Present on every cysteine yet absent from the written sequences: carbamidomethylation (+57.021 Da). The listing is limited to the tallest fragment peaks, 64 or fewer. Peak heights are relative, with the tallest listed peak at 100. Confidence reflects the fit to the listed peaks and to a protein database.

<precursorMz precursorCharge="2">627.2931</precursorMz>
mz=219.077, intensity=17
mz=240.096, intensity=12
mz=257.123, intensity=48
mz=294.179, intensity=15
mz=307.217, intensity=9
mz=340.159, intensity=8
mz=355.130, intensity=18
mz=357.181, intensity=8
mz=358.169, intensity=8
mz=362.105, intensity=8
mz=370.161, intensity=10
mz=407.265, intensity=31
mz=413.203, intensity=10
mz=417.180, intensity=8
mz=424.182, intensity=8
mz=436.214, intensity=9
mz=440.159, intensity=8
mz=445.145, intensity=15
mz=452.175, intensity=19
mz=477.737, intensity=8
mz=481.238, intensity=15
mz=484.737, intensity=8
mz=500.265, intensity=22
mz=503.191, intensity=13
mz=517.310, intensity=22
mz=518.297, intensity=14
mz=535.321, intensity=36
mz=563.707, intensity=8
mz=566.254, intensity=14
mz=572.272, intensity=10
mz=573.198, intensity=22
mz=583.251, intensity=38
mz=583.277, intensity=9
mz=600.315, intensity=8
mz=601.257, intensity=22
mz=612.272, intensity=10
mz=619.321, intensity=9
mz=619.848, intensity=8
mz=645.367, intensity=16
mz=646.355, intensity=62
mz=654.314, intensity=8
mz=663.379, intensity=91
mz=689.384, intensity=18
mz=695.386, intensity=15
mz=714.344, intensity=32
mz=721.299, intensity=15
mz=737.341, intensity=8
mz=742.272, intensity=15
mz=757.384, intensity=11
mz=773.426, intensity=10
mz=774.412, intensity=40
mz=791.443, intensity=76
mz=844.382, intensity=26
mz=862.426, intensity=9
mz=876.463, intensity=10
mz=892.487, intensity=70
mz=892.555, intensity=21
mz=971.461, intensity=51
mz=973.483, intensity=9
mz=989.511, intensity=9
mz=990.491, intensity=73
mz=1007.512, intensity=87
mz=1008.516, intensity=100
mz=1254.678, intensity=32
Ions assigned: 294.179 [y2]; 407.265 [y3]; 535.321 [y4]; 663.379 [y5]; 791.443 [y6]; 892.487 [y7]; 1007.512 [y8]; 362.105 [b3]; 517.310 [y4-H2O]; 518.297 [y4-NH3]; 646.355 [y5-NH3]; 774.412 [y6-NH3]; 989.511 [y8-H2O]; 990.491 [y8-NH3]; 445.145 [b4-H2O]; 573.198 [b5-H2O]; 219.077 [a2]; 257.123 [internal QQ]; 340.159 [internal TQQ-H2O]; 358.169 [internal TQQ]; 1008.516 [y8+i]
Candidate: DMDTQQQLFK - 99%
Modifications: none | Elemental formula: C53H84N14O19S | Monoisotopic mass: 1252.5758 Da | Mass error: -3.3 ppm | Intensity explained: 58% | Backbone bonds with an ion: 7 of 9 | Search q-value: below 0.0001 | Residues the ladder does not order: D1-M2, F9-K10

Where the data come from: The proteins had been digested by trypsin. Run on timsTOF Pro.